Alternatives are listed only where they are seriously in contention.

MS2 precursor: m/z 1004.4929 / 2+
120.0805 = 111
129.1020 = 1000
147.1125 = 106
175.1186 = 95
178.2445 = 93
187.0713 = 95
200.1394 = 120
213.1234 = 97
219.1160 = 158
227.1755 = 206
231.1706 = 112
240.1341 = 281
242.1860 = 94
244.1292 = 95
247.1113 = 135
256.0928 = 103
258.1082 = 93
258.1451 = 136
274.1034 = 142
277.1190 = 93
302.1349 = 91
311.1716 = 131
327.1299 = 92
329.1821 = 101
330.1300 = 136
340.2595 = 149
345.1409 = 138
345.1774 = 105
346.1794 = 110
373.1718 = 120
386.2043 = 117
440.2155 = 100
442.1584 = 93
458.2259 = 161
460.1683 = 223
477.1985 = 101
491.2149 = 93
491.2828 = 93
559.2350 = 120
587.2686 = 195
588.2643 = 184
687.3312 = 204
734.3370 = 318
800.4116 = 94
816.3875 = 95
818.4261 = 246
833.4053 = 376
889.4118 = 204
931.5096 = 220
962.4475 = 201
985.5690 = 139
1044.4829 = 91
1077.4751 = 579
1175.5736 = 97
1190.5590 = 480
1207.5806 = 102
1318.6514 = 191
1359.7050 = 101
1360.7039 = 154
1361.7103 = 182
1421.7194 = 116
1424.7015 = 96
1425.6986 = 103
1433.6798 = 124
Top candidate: KEAEEFVEDIKDAASDVL (0.99)
Calculated mass: 2006.9684 Da; Protein's organism: Prevotella intermedia; Precursor neutral mass: 2006.971 Da; Order taken from the database: K1-E2, A13-D16, V17-L18
Labelled peaks:
120.0805 immonium F
187.0713 int(DA)
231.1706 y2
240.1341 b2-H2O
242.1860 int(IK)
244.1292 int(KD)
256.0928 int(ASD-H2O)
258.1082 int(DAA)
258.1451 b2
274.1034 int(ASD)
277.1190 int(EF)
302.1349 int(SDV)
311.1716 b3-H2O
329.1821 b3
330.1300 int(EAE)
345.1409 int(DAAS)
373.1718 int(ASDV)
386.2043 int(KDAA)
440.2155 b4-H2O
458.2259 b4
477.1985 int(AEEF)
491.2149 int(FVED)
587.2686 b5
734.3370 b6
800.4116 y8-H2O
818.4261 y8
833.4053 b7
889.4118 b16++
931.5096 y9
962.4475 b8
1077.4751 b9
1175.5736 y11
1190.5590 b10
1318.6514 b11
1421.7194 y13
1433.6798 b12

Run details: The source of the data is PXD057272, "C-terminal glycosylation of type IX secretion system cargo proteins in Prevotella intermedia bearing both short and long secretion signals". Sample species: Prevotella intermedia ATCC 25611 = DSM 20706. Sample conditions: strain: ATCC 25611; medium: brain-heart infusion and tryptic soy broth with hemin, vitamin K and cysteine; time: 24 h growth. For digestion, trypsin was used. Instrument: Orbitrap Fusion Lumos.